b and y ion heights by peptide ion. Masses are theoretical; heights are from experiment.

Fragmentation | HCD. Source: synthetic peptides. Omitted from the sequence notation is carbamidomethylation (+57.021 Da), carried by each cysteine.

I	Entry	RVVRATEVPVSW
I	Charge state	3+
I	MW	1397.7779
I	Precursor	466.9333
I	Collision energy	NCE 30
#peak_mz	intensity	Annotation
205.097	60	y1
292.129	59	y2
342.219	1	b6^2
406.741	33	b7^2
456.275	60	b8^2
504.801	61	b9^2
554.335	100	b10^2
597.851	65	b11^2
911.542	2	b8

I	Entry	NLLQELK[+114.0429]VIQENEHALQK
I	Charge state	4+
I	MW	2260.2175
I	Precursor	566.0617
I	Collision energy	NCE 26
#peak_mz	intensity	Annotation
147.113	3	y1
228.134	24	b2
275.171	1	y2
341.218	9	b3
403.879	3	y10^3
420.222	1	y7^2
436.902	2	y11^3
459.293	2	y4
469.277	2	b4
477.274	3	b7^2
484.743	3	y8^2
517.614	11	y12^3
548.773	16	y9^2
555.309	7	y13^3
598.320	6	b5
605.315	33	y10^2
641.009	16	y15^3
654.849	30	y11^2
678.704	100	y16^3
711.404	5	b6
716.399	7	y17^3
725.394	2	y6
775.918	9	y12^2
832.460	6	y13^2
833.444	3	b13^2
839.437	3	y7
896.981	18	y14^2
901.973	2	b14^2
961.010	2	y15^2
968.480	4	y8
1052.610	2	b8
1096.538	2	y9
1209.622	1	y10

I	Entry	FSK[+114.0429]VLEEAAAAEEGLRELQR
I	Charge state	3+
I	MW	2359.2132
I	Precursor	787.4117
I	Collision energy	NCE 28
#peak_mz	intensity	Annotation
175.119	6	y1
235.108	4	b2
436.259	2	y7^2
477.246	18	b3
576.314	17	b4
600.820	2	y10^2
636.339	5	y11^2
671.857	7	y12^2
689.398	8	b5
707.376	17	y13^2
771.897	23	y14^2
818.441	5	b6
836.418	41	y15^2
892.961	100	y16^2
942.495	64	y17^2
1063.564	9	y18^2
1107.080	3	y19^2

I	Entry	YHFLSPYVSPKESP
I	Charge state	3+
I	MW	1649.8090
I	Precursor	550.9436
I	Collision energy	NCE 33
#peak_mz	intensity	Annotation
116.071	78	y1
203.103	14	y2
279.150	18	y5^2
301.130	77	b2
322.666	13	y6^2
324.661	4	b5^2
332.145	2	y3
372.200	2	y7^2
373.187	43	b6^2
448.198	56	b3
454.719	6	b7^2
460.240	23	y4
502.258	5	y9^2
504.253	4	b8^2
547.769	2	b9^2
557.293	94	y5
561.282	23	b4
602.316	2	y11^2
644.325	84	y6
648.314	100	b5
724.864	3	b12^2
743.393	30	y7
745.367	26	b6
768.380	2	b13^2
906.457	6	y8
908.430	70	b7
1003.509	2	y9
1007.499	8	b8
1094.531	4	b9

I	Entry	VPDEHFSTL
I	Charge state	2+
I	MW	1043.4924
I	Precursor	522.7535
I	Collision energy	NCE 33
#peak_mz	intensity	Annotation
132.102	42	y1
197.128	18	b2
233.150	52	y2
289.632	2	b5^2
312.155	3	b3
320.182	6	y3
363.166	5	b6^2
406.682	9	b7^2
467.250	3	y4
473.219	100	y8^2
578.257	17	b5
604.309	14	y5
725.325	11	b6
733.352	11	y6
812.357	16	b7
848.378	32	y7
913.405	4	b8
945.431	74	y8

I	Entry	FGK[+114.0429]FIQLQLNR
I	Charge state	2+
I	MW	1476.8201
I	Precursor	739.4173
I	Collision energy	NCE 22
#peak_mz	intensity	Annotation
175.119	15	y1
289.162	29	y2
402.246	34	y3
447.235	71	b3
530.305	46	y4
594.303	44	b4
637.372	59	y9^2
643.389	50	y5
665.883	20	y10^2
707.388	63	b5
771.447	94	y6
835.446	29	b6
884.531	59	y7
948.530	31	b7
1031.600	100	y8
1076.589	23	b8
1189.673	18	b9
1303.716	9	b10

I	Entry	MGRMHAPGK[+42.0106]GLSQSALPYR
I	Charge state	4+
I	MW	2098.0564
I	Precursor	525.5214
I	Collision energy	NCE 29
#peak_mz	intensity	Annotation
173.089	1	b3^2
175.119	16	y1
218.121	17	y3^2
274.663	5	y4^2
338.182	5	y2
342.657	6	b6^2
355.841	2	b10^3
422.546	3	b12^3
435.235	100	y3
440.242	27	y12^3
494.243	7	b14^3
504.747	12	b9^2
533.258	45	b10^2
548.319	37	y4
589.800	43	b11^2
613.270	10	b5
619.356	19	y5
631.349	3	y11^2
633.316	27	b12^2
684.307	27	b6
697.345	15	b13^2
706.388	32	y6
740.861	17	b14^2
776.380	16	b15^2
834.447	3	y7

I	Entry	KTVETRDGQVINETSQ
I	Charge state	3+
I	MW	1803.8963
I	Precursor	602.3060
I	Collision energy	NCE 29
#peak_mz	intensity	Annotation
147.076	100	y1
230.150	3	b2
234.108	83	y2
329.218	1	b3
335.156	6	y3
415.722	7	b7^2
458.261	1	b4
508.262	15	b9^2
557.796	41	b10^2
578.242	2	y5
614.338	46	b11^2
671.360	39	b12^2
691.326	1	y6
715.410	3	b6
735.881	53	b13^2
786.405	41	b14^2
790.394	2	y7
829.921	22	b15^2
830.437	26	b7
887.458	1	b8
1015.517	3	b9
1114.585	8	b10
1227.669	8	b11
1341.712	1	b12

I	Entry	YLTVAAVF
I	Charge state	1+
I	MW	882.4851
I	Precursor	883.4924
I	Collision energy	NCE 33
#peak_mz	intensity	Annotation
166.086	8	y1
265.155	20	y2
277.155	82	b2
378.202	100	b3
477.271	22	b4
548.308	52	b5
619.345	48	b6

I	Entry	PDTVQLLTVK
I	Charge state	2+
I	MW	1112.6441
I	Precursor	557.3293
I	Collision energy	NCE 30
#peak_mz	intensity	Annotation
147.113	41	y1
213.087	88	b2
246.181	21	y2
314.135	56	b3
347.229	44	y3
413.203	15	b4
460.313	28	y4
541.262	15	b5
573.397	34	y5
654.346	21	b6
701.456	75	y6
767.430	10	b7
800.524	44	y7
868.477	6	b8
901.572	98	y8
1016.599	100	y9

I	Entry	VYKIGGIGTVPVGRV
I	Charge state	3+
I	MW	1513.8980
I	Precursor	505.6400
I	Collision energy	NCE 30
#peak_mz	intensity	Annotation
263.139	3	b2
264.169	42	y5^2
313.703	2	y6^2
331.209	6	y3
391.234	1	b3
430.277	9	y4
445.261	2	b9^2
504.318	2	b4
527.330	100	y5
618.361	2	b6
626.398	3	y6
626.890	3	y13^2
708.422	3	y14^2
727.446	2	y7
731.445	2	b7
784.468	1	y8
788.466	3	b8
889.514	8	b9
988.583	2	b10

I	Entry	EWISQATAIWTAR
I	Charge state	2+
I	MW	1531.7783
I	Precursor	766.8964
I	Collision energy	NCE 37
#peak_mz	intensity	Annotation
175.119	26	y1
246.156	9	y2
316.129	57	b2
347.204	18	y3
429.213	4	b3
516.245	13	b4
533.283	34	y4
646.367	19	y5
715.341	2	b6
717.404	24	y6
818.452	50	y7
889.489	59	y8
1000.510	9	b9
1017.548	27	y9
1104.580	100	y10
1217.664	36	y11

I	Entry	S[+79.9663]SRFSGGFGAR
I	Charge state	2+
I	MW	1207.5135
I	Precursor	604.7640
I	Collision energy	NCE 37
#peak_mz	intensity	Annotation
175.119	35	y1
303.178	4	y3
477.749	4	y9^2
507.267	3	y5
521.265	100	y10^2
564.289	13	y6
651.321	28	y7
798.389	48	y8

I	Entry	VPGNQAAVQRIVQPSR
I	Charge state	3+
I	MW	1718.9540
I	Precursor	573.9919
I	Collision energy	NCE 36
#peak_mz	intensity	Annotation
175.119	7	y1
197.128	2	b2
359.204	6	y3
428.262	1	y7^2
487.262	4	y4
492.291	3	y8^2
541.825	8	y9^2
577.344	19	y10^2
586.331	4	y5
612.862	34	y11^2
638.326	1	b7
676.891	17	y12^2
699.415	4	y6
733.913	24	y13^2
762.424	100	y14^2
810.950	30	y15^2